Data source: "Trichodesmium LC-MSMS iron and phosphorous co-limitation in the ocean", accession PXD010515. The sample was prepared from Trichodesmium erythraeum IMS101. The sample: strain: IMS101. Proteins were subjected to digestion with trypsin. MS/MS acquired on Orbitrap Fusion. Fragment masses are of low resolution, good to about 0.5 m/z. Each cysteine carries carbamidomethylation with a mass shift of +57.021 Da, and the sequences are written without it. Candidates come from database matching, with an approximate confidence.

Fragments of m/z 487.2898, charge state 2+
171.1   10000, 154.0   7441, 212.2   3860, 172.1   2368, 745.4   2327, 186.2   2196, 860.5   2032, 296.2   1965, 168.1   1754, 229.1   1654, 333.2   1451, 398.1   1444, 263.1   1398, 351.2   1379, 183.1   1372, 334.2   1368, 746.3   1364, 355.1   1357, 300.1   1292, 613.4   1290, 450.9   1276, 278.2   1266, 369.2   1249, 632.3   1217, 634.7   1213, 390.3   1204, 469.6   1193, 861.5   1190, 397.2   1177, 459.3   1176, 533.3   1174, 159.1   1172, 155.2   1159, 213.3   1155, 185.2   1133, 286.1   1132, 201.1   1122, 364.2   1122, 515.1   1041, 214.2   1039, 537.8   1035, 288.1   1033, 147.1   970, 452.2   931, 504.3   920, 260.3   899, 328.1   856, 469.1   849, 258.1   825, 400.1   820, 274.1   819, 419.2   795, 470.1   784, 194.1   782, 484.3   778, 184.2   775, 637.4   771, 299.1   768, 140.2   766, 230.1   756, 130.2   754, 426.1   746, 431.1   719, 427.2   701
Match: LDLVSWLK (90%)
Elemental formula: C47H76N10O12 | Calculated monoisotopic mass: 972.5644 Da | Mass error: +0.6 ppm | Share of listed intensity explained: 17% | Bond coverage: 6 of 7 | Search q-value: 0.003 | Protein: Glycosyl transferase, family 2 (Tery_4771, Q10VK0) | Position in protein: 139-146 | Taxon: Trichodesmium erythraeum | Measured neutral mass: 972.565 Da | Order not shown by the fragments: S5-W6
Peaks accounted for:
130.2  y1-NH3
147.1  y1
159.1  imm W
201.1  a2
229.1  b2
260.3  y2
533.3  y4
632.3  y5
745.4  y6
746.3  y6 isotope
860.5  y7
861.5  y7 isotope